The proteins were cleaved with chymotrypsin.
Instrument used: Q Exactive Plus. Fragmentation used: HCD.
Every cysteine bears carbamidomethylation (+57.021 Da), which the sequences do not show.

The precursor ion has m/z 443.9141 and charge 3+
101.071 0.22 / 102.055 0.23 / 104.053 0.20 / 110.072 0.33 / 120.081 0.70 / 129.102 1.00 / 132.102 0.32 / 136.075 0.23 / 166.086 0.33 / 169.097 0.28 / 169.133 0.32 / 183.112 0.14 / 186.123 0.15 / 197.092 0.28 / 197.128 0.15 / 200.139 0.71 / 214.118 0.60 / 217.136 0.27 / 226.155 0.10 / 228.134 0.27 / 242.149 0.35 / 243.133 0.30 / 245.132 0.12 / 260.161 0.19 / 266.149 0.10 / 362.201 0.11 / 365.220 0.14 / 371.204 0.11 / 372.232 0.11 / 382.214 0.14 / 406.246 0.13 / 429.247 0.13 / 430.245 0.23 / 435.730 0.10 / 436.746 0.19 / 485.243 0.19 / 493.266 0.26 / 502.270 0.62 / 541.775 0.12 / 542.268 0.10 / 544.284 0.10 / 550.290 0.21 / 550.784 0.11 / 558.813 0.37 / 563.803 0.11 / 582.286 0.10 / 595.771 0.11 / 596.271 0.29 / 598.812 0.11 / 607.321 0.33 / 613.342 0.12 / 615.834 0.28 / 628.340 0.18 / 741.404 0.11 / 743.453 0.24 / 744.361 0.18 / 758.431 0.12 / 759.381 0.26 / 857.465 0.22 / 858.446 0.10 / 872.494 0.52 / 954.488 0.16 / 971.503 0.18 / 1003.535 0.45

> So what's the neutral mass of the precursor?
Take the m/z, subtract 1.00728, multiply what remains by 3, and you get 1328.720 Da.

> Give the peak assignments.
132.10: y(1)
260.16: y(2)
743.45: y(6)
372.23: y(6)++
872.49: y(7)
436.75: y(7)++
1003.54: y(8)
502.27: y(8)++
558.81: y(9)++
615.83: y(10)++
214.12: b(2)
242.15: y(2)-H2O
243.13: y(2)-NH3
493.27: y(8)-H2O++
607.32: y(10)-NH3++
197.09: b(2)-NH3
186.12: a(2)
485.24: int EQRA
101.07: imm Q
102.06: imm E
104.05: imm M

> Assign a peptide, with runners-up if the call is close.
{"VNLMEQRAKQL": "99%"}

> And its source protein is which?
1-phosphatidylinositol 4,5-bisphosphate phosphodiesterase beta-1 (PLCB1, Q9NQ66), residues 817 to 827.